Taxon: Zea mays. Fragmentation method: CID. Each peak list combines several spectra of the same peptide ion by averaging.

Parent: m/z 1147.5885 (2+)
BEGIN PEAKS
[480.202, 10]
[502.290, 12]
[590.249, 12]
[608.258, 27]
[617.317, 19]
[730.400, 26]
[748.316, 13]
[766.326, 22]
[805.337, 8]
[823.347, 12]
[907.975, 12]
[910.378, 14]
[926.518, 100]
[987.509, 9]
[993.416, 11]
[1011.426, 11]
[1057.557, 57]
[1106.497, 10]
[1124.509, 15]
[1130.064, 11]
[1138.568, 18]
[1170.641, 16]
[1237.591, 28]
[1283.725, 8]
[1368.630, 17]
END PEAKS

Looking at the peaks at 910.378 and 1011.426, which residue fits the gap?
Here the gap is 101.048, a match for threonine (T) with its residue mass of 101.048.

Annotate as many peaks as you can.
480.202 -> b5 | 502.290 -> y4 | 590.249 -> b6-H2O | 608.258 -> b6 | 617.317 -> y5 | 730.400 -> y6 | 748.316 -> b8-H2O | 766.326 -> b8 | 805.337 -> b9-H2O | 823.347 -> b9 | 907.975 -> y17++ | 910.378 -> b10 | 926.518 -> y8 | 993.416 -> b11-H2O | 1011.426 -> b11 | 1057.557 -> y9 | 1106.497 -> b12-H2O | 1124.509 -> b12 | 1138.568 -> precursor-H2O++ | 1170.641 -> y10 | 1237.591 -> b13 | 1283.725 -> y11 | 1368.630 -> b14

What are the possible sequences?
TGYSAQGTGSTLIMPVLDNQLK
Assignment confidence: high, 99%
Close rivals: n/a

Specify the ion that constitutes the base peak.
Identity of m/z 926.518: y8 - the last 8 residues (PVLDNQLK), charge 1+.

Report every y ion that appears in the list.
y4, y5, y6, y8, y9, y10, y11 and y17.